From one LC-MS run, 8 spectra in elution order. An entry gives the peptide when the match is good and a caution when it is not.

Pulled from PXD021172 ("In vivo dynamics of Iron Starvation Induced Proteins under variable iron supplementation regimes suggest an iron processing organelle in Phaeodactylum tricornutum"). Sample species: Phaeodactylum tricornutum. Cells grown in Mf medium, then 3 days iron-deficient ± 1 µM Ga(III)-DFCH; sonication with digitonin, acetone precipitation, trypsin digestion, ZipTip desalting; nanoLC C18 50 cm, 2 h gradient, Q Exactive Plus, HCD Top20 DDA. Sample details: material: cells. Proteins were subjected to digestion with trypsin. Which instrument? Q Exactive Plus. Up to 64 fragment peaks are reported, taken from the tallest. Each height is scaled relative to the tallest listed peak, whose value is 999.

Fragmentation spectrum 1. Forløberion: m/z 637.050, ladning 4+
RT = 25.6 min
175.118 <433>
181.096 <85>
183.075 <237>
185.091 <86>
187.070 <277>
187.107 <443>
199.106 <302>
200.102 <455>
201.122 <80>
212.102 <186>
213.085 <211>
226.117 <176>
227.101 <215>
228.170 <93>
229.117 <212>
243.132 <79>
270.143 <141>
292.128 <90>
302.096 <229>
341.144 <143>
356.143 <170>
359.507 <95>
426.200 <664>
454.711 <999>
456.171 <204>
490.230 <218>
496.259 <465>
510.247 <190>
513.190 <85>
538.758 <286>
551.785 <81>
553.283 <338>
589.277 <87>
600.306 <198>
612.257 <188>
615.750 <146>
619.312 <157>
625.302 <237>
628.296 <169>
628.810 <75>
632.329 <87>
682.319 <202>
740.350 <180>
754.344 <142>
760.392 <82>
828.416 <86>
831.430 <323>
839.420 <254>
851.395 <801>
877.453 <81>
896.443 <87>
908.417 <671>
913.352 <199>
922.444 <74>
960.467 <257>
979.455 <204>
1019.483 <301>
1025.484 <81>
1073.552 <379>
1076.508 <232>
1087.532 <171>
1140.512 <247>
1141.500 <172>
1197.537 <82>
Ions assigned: {"y1": 175.118, "y4": 496.259, "y5": 625.302, "y7": 908.417, "y7++": 454.711, "y8": 979.455, "y8++": 490.230, "y9": 1076.508, "y9++": 538.758, "y9+++": 359.507, "y10++": 589.277, "b2": 228.170, "b7": 740.350, "b8": 839.420, "b9": 896.443, "b10": 1025.484, "b11": 1140.512, "TPA internal": 270.143, "EDG internal": 302.096, "PNE internal": 341.144, "PNED internal": 456.171, "PNEDG internal": 513.190, "PNEDGV internal": 612.257}
Possible sequences: {"KVPNEDGVGEDVETPAPE[Carbamidomethyl]EPHSR": 0.25, "KVPNEDGVGEDVETPAPEE[Carbamidomethyl]PHSR": 0.15, "KVPNEDGVGEDVETPAPEEPH[Carbamidomethyl]SR": 0.05}
Same sequence; the site is what is uncertain.

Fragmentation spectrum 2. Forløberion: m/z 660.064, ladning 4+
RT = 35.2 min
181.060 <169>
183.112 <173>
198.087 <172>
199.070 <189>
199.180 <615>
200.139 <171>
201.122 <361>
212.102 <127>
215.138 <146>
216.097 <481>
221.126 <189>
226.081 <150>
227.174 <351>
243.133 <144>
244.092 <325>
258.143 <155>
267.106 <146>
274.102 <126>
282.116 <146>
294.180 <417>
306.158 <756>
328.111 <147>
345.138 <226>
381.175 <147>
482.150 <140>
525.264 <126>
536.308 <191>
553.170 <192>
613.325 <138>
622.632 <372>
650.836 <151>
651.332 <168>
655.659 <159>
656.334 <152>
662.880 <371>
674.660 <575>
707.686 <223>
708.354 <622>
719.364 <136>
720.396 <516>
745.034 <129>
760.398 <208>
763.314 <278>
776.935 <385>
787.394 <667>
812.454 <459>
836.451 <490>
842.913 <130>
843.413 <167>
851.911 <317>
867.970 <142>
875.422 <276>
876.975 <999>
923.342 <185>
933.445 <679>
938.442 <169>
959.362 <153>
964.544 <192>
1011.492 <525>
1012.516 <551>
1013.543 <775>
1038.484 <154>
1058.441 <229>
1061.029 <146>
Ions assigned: {"y2": 294.180, "y4": 536.308, "y5": 651.332, "y6": 708.354, "y7": 836.451, "y8": 964.544, "y13++": 787.394, "y13+++": 525.264, "y14++": 851.911, "y15++": 933.445, "y15+++": 622.632, "y16+++": 655.659, "y17++": 1011.492, "y17+++": 674.660, "y18++": 1061.029, "y18+++": 707.686, "b3": 274.102, "y14-H2O++": 842.913, "TNE internal": 345.138, "y14-H2O++ isotope": 843.413}
Possible sequences: {"GDTNEVGVYEHEDEVKKGDELFK": 0.75}

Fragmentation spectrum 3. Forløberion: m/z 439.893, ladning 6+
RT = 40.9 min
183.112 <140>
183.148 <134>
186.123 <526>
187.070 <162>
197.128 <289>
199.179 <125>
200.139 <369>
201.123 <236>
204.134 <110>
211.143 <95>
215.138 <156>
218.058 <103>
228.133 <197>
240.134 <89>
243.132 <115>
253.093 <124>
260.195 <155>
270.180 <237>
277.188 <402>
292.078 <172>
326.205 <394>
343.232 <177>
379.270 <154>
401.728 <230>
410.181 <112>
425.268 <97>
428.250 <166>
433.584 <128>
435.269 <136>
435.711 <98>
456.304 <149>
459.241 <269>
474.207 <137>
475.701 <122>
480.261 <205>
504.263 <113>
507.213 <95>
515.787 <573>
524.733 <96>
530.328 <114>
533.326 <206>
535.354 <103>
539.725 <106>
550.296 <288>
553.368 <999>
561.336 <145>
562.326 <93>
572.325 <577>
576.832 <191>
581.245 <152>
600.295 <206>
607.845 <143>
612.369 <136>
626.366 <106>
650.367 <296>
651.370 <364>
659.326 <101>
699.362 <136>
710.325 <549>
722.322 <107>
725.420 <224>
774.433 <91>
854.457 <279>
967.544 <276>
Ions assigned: no assignments
Possible sequences: none found

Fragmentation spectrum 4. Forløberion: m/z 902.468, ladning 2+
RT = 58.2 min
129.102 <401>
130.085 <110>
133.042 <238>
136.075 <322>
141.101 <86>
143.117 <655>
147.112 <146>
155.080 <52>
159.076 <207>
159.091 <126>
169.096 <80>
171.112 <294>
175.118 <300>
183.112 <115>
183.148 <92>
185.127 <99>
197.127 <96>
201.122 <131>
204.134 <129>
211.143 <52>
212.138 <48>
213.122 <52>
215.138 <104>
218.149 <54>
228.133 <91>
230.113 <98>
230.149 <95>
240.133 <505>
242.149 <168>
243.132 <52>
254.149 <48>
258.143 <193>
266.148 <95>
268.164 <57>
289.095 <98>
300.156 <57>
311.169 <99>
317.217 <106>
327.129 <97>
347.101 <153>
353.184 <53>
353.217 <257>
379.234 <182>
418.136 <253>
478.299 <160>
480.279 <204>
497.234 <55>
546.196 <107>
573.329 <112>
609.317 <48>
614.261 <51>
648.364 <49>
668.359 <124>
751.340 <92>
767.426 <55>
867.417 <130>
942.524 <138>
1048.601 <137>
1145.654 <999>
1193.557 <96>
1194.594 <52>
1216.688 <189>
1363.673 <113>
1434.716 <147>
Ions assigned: {"y1": 147.112, "y2": 204.134, "y3": 317.217, "y4": 480.279, "y6": 668.359, "y7": 767.426, "y10": 1048.601, "y11": 1145.654, "y11++": 573.329, "y12": 1216.688, "b2": 171.112, "b3": 242.149, "y1-H2O": 129.102, "y1-NH3": 130.085, "a2": 143.117, "APP internal": 266.148, "GAC[Carbamidomethyl] internal": 289.095, "PPAI internal": 379.234, "AC[Carbamidomethyl]E[Carbamidomethyl] internal": 418.136, "PPAIV internal": 478.299, "imm. C(cam)": 133.042, "imm. Y": 136.075}
Possible sequences: {"LGAC[Carbamidomethyl]E[Carbamidomethyl]APPAIVSTYLGK": 0.65, "[Carbamidomethyl]-LGAC[Carbamidomethyl]EAPPAIVSTYLGK": 0.10}
Same sequence; the site is what is uncertain.

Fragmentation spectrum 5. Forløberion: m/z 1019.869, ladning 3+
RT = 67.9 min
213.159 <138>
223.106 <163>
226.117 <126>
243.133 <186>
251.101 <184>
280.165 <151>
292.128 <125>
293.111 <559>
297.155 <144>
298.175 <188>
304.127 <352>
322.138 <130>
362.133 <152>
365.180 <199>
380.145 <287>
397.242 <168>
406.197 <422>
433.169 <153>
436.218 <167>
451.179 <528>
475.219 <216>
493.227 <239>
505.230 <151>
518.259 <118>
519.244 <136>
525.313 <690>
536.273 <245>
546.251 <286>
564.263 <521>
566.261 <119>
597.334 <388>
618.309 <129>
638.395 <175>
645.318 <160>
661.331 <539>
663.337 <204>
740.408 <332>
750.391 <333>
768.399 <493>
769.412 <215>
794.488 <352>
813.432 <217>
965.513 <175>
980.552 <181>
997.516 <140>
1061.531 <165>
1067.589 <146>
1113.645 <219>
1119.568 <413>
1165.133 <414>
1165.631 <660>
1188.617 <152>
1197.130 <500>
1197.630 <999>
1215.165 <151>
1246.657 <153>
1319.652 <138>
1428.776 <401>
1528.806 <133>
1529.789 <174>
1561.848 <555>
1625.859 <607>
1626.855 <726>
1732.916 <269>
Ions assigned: {"y3": 365.180, "y4": 436.218, "y6": 661.331, "y10": 1061.531, "y15": 1528.806, "y16": 1625.859, "y16++": 813.432, "y23++": 1197.130, "b3": 322.138, "b4": 451.179, "b5": 564.263, "b6": 663.337, "b24++": 1246.657, "y6-CH4SO": 597.334, "y16-CH4SO": 1561.848, "y23-CH4SO++": 1165.133, "b3-H2O": 304.127, "b4-H2O": 433.169, "b5-H2O": 546.251, "b6-H2O": 645.318, "b11-H2O": 1188.617, "a5": 536.273, "VPT-H2O internal": 280.165, "PQA internal": 297.155, "VPT internal": 298.175, "SYE-H2O internal": 362.133, "SYE internal": 380.145, "VPTV internal": 397.242, "YEL internal": 406.197, "SYEL internal": 493.227, "y23-CH4SO++ isotope": 1165.631, "y23++ isotope": 1197.630, "y16 isotope": 1626.855}
Possible sequences: {"ASYELVPTVVFSHPPIGTVGLTEPQAM[Oxidation]AK picked at isotope +2": 0.90}
Mods: oxidation on M27; Chemical formula: C139H219N33O42S; Source protein: Glutathione reductase (PTTT1_LOCUS31322, A0A8J9SQ58); Taxon: Phaeodactylum tricornutum

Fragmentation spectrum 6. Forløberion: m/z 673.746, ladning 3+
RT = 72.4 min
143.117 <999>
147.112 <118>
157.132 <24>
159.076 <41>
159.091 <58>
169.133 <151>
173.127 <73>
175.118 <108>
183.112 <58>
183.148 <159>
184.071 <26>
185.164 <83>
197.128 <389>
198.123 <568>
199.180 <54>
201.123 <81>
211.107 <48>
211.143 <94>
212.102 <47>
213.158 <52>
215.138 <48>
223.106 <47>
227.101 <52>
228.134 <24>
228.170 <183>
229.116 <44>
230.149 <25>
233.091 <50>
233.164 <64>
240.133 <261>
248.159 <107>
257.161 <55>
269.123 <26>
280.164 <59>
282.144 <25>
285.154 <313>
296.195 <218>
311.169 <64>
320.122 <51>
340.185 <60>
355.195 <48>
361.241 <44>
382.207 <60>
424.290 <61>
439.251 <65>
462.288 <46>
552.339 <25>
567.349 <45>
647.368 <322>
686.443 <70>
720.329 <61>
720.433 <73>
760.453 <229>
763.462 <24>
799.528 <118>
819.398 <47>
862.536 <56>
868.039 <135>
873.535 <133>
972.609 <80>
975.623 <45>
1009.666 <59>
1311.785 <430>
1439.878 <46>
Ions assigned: {"y1": 147.112, "y2": 248.159, "y3": 361.241, "y4": 462.288, "y6": 647.368, "y7": 760.453, "y8": 873.535, "y9": 972.609, "y12": 1311.785, "y13": 1439.878, "y13++": 720.433, "y16++": 868.039, "b2": 285.154, "b3": 382.207, "y2-H2O": 230.149, "a1": 143.117, "a2": 257.161, "PV-CO internal": 169.133, "PL-CO internal": 183.148, "VL-CO internal": 185.164, "PV internal": 197.128, "EV-CO internal": 201.123, "EV-H2O internal": 211.107, "PL internal": 211.143, "NP internal": 212.102, "VL internal": 213.158, "TI internal": 215.138, "VK internal": 228.170, "EV internal": 229.116, "PVV internal": 296.195, "NPV internal": 311.169, "PLE internal": 340.185, "PVVK internal": 424.290, "PLEV internal": 439.251, "PLEVL internal": 552.339}
Possible sequences: {"[Carbamidomethyl]-LNPVVKPLEVLLGQTITK": 0.75}

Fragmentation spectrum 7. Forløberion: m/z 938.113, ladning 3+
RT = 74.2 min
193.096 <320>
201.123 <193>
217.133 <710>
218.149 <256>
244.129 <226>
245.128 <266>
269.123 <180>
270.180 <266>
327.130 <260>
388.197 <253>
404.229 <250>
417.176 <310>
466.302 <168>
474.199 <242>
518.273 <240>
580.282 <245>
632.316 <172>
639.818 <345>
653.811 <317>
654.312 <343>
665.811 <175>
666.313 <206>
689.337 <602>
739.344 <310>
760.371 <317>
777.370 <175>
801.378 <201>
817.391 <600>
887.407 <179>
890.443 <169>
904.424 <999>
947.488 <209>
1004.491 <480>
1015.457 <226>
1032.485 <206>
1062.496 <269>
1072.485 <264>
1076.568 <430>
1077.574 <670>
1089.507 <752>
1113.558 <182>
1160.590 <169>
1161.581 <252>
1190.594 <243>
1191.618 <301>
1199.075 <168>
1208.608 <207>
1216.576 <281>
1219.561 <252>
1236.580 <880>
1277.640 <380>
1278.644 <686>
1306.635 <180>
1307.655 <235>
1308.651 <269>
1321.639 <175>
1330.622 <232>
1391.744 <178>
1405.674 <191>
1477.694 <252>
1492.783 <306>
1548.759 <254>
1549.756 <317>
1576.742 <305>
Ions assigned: {"y2": 218.149, "y3": 404.229, "y4": 518.273, "y5": 632.316, "y6": 689.337, "y7": 760.371, "y8": 817.391, "y9": 904.424, "y10": 1032.485, "y11": 1089.507, "y12": 1236.580, "y22++": 1199.075, "b3": 269.123, "b9": 1004.491, "b11": 1216.576, "b12": 1330.622, "b12++": 665.811, "b13": 1477.694, "b13++": 739.344, "b14": 1576.742, "b20++": 1062.496, "y2-NH3": 201.123, "y9-NH3": 887.407, "y10-NH3": 1015.457, "y11-NH3": 1072.485, "y12-NH3": 1219.561, "a14": 1548.759, "PF-CO internal": 217.133, "PF internal": 245.128, "PDN internal": 327.130, "PFGD internal": 417.176, "PDNF internal": 474.199, "b12++ isotope": 666.313, "a14 isotope": 1549.756}
Possible sequences: {"[Carbamidomethyl]-GGPFGDLFRPDNFVFGQSGAGNNWAK": 0.50, "GGPFGD[Carbamidomethyl]LFRPDNFVFGQSGAGNNWAK": 0.05}
Same sequence; the site is what is uncertain.

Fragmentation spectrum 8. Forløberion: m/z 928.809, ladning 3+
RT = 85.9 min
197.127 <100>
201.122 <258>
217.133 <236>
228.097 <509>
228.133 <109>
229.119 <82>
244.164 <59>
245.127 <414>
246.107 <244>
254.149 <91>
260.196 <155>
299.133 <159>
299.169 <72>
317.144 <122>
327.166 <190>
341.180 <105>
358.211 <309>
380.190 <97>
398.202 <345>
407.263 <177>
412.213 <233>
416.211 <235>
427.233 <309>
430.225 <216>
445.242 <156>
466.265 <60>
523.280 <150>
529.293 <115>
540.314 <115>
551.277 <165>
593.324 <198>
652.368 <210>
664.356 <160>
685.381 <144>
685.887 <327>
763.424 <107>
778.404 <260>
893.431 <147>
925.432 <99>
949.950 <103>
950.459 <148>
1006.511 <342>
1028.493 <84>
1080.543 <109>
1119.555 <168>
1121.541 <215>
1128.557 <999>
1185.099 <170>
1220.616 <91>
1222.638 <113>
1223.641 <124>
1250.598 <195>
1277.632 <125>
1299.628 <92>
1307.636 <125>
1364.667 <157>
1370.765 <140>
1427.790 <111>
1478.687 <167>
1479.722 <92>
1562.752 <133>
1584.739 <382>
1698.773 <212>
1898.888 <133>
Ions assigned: no assignments
Possible sequences: none found